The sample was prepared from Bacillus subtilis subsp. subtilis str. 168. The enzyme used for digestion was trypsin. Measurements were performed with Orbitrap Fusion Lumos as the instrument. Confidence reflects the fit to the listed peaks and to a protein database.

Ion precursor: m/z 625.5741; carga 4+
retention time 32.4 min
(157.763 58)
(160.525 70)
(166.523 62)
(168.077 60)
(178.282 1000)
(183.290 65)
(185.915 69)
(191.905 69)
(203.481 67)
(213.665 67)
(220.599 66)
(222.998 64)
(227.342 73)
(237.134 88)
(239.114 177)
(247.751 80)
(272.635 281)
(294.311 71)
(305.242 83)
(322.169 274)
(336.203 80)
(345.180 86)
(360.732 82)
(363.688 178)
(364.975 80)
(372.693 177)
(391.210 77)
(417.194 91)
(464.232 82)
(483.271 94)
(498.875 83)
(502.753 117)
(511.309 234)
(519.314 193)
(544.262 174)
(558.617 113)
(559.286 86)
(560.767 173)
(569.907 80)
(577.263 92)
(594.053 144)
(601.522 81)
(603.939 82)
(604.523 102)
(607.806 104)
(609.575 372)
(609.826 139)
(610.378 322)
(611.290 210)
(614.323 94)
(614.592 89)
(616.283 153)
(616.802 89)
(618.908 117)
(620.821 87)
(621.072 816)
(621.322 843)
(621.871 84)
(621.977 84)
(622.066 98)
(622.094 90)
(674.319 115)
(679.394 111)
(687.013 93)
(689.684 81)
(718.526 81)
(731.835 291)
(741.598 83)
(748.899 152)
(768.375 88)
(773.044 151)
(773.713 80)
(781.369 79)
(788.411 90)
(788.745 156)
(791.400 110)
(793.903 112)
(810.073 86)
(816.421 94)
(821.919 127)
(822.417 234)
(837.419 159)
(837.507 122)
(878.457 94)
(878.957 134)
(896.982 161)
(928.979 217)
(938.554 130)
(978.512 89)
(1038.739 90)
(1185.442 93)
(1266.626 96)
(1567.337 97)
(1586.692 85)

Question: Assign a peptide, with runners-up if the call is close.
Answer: HTAPHVTLM(ox)DEVDVTNLVAHRK
Chance of being right: 99%

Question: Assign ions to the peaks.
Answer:
mz,ion
621.322,prec-NH3 4+
621.072,prec-H2O 4+
609.575,prec-CH4SO 4+
610.378,y5
731.835,b13 2+
272.635,b5 2+
322.169,b6 2+
511.309,y4
822.417,y14 2+ 13C
928.979,y16 2+
519.314,y9 2+
363.688,b7-H2O 2+
239.114,b2
372.693,b7 2+
544.262,b5
896.982,y16-CH4SO 2+
609.826,prec-CH4SO 4+ 13C
878.957,y15 2+ 13C
938.554,y8
821.919,y14 2+
837.507,y7
502.753,b9 2+
674.319,b12 2+
878.457,y15 2+
978.512,y17 2+
781.369,b14 2+